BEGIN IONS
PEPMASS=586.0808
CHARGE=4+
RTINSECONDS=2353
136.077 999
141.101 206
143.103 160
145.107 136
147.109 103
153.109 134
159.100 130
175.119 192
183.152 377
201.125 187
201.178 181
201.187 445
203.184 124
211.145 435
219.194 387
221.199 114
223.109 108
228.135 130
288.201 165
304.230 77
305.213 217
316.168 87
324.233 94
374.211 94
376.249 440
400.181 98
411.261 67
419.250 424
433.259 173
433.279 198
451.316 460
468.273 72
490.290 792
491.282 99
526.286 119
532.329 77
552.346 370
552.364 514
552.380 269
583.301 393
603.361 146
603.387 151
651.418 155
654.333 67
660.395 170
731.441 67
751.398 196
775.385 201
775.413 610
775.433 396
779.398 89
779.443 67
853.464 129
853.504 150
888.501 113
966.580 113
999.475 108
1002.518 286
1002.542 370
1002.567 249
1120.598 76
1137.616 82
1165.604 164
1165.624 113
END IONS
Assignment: [iTRAQ8plex]-AGGLGDLNYPLISDVTK[iTRAQ8plex] (99%)
Modified residues: an iTRAQ 8-plex tag on the N-terminus and an iTRAQ 8-plex tag on K17
Error: -8.9 ppm
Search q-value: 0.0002
Organism: Arachis hypogaea
Precursor neutral mass: 2340.294 Da
Order taken from the database: P10-L11, S13-V15
Interpreted peaks: 451.32: y1, 552.36: y2, 853.50: y5, 966.58: y6, 376.25: b1, 433.28: b2, 490.29: b3, 603.39: b4, 660.40: b5, 775.43: b6, 888.50: b7, 1002.54: b8, 1165.62: b9, 1137.62: a9, 228.14: internal GGL, 400.18: internal GDLN, 411.26: internal PLIS, 526.29: internal PLISD, 136.08: immonium Y, 305.21: whole tag

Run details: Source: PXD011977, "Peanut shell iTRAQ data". Source species: Arachis hypogaea. Protein cleavage by trypsin. MS instrument: TripleTOF 5600.